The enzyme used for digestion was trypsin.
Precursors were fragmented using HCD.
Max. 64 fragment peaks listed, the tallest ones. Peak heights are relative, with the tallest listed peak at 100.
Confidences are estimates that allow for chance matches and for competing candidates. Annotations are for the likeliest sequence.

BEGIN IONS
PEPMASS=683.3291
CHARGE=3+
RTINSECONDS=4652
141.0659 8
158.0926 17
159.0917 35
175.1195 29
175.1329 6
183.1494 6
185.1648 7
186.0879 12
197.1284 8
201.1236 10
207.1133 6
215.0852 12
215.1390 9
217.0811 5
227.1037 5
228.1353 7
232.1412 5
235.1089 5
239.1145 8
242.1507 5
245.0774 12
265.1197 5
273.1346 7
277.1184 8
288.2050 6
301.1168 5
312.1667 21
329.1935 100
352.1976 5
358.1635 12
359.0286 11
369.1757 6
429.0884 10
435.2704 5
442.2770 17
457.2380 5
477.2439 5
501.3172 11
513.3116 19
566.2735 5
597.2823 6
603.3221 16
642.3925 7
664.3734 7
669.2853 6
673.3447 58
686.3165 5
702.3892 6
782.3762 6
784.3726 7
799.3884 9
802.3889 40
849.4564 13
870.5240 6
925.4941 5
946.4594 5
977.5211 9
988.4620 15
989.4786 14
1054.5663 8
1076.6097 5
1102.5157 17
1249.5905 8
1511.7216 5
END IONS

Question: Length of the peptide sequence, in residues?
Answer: Residues: 18.

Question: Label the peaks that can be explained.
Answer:
ion	m/z
y(1)	175.1195
y(2)	232.1412
y(3)	329.1935
y(4)	442.2770
y(5)	513.3116
y(6)	673.3447
y(7)	802.3889
y(8)	988.4620
y(9)	1102.5157
y(10)	1249.5905
b(2)	186.0879
b(3)	301.1168
b(7)	686.3165
b(8)	799.3884
b(9)	946.4594
y(3)-NH3	312.1667
y(7)-H2O	784.3726
b(7)-NH3	669.2853
b(8)-NH3	782.3762
a(2)	158.0926
int TL-H2O	197.1284
int TL	215.1390
int LN	228.1353
immonium W	159.0917

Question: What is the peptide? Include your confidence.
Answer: NADGTLNLFNWEC[Carbamidomethyl]AIPGR
Est. probability: 0.99

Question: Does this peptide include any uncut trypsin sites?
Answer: No missed sites.

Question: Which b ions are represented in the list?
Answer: b2, b3, b7, b8 and b9.

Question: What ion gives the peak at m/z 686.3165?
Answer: The ion observed at m/z 686.3165 is b(7). It represents the first 7 residues (NADGTLN), charge 1+.